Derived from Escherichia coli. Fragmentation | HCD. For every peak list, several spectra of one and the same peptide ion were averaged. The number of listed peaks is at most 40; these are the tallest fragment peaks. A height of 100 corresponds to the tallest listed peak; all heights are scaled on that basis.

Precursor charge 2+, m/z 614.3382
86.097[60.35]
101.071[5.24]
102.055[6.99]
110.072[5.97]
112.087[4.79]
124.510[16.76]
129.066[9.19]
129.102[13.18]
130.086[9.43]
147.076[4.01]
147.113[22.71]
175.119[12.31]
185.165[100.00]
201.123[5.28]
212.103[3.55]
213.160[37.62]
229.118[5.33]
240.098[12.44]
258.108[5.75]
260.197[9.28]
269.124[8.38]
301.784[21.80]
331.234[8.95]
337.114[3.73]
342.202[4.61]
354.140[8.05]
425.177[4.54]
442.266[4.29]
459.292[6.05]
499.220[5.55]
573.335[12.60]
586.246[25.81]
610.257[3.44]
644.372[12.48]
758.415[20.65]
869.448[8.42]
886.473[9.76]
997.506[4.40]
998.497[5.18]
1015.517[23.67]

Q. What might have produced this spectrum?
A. LVEQNANQALK
Certainty: near certain, 99%
Runners-up: none found

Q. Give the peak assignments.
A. {"185.165": "a2", "86.097": "L/I immonium", "213.160": "b2", "1015.517": "y9", "147.113": "y1", "758.415": "y7", "129.102": "y1-18", "573.335": "y5", "644.372": "y6", "240.098": "int. EQ-18", "886.473": "y8", "130.086": "y1-17", "260.197": "y2", "331.234": "y3", "869.448": "y8-17", "102.055": "E immonium", "459.292": "y4", "258.108": "int. EQ", "229.118": "int. VE", "201.123": "int. VE-28", "101.071": "Q immonium", "998.497": "y9-17", "342.202": "b3", "997.506": "y9-18", "442.266": "y4-17"}